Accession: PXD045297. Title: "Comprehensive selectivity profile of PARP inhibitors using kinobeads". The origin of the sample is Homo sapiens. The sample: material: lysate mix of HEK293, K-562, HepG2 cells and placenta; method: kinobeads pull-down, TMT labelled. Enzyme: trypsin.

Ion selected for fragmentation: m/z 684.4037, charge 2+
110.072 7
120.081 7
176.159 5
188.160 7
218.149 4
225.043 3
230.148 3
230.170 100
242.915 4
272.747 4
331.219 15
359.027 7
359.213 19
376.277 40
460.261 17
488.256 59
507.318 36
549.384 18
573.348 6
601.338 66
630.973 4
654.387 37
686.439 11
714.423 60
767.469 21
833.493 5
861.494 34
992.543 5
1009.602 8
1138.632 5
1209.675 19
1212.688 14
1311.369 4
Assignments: 376.277 = y1 +K[+229.1629]; 507.318 = y2 +M; 654.387 = y3 +F; 767.469 = y4 +L; 1009.602 = y6 +EL; 359.213 = b1 +[+229.1629]-E; 488.256 = b2 +E; 601.338 = b3 +L; 714.423 = b4 +L; 861.494 = b5 +F; 992.543 = b6 +M; 331.219 = a1; 460.261 = a2; 573.348 = a3; 120.081 = F immonium; 230.170 = intact tag
Best candidate: [+229.1629]-EELLFMK[+229.1629] [very strong]
Theoretical neutral mass: 1366.7936 Da
Intensity explained: 81%
Backbone bonds with an ion: 6 of 6
Protein match: Keratin, type I cytoskeletal 18 (KRT18, P05783)
Location: 208-214